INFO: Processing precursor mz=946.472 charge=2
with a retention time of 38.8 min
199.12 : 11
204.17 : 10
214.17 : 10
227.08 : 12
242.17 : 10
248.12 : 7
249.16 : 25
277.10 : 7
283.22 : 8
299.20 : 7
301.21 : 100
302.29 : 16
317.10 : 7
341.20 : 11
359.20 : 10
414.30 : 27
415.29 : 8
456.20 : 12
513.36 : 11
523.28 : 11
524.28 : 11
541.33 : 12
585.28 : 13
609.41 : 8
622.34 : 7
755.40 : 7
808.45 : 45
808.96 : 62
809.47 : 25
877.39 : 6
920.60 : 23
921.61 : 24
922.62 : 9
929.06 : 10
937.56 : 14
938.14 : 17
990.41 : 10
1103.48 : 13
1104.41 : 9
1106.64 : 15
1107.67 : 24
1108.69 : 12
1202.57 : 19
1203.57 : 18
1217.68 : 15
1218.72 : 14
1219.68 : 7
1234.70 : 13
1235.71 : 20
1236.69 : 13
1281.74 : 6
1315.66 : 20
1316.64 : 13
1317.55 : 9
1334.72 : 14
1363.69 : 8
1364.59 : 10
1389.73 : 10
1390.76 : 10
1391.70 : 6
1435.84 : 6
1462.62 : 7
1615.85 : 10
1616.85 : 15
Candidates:
- YIPENDEFEEIVLPGK: strong
Molecular formula: C87H130N18O29
Bond coverage: 7 of 15
Protein match: Copper resistance D domain protein (Nmar_1652, A9A1N3)
Residues: 698-713
Species: Nitrosopumilus maritimus
Neutral mass: 1890.929 Da
Order not shown by the fragments: Y1-I2, P3-E4, N5-E9, E10-I11, G15-K16
Annotated peaks:
| m/z | ion |
|---|---|
| 301.21 | y3 |
| 808.45 | y14(2+) |
| 414.30 | y4 |
| 249.16 | a2 |
| 937.56 | precursor-18(2+) |
| 513.36 | y5 |
| 1389.73 | y12 |
| 1615.85 | y14 |
| 1390.76 | y12 iso1 |
| 990.41 | b8-18 |
| 204.17 | y2 |
| 415.29 | y4 iso1 |
| 283.22 | y3-18 |
| 609.41 | y6-17 |
| 755.40 | y7 |
| 277.10 | b2 |

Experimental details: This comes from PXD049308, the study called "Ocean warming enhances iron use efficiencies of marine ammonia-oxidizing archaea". In terms of species, the sample is from Nitrosopumilus maritimus SCM1. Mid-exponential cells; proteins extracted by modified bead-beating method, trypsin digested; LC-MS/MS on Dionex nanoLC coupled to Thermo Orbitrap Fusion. Sample conditions: strain: SCM1; material: whole cells; medium: trace metal clean medium with 1 mM ammonia. enzyme=trypsin. The spectra were recorded on Orbitrap Fusion. Low-resolution MS/MS; allow 0.5 m/z on fragment masses.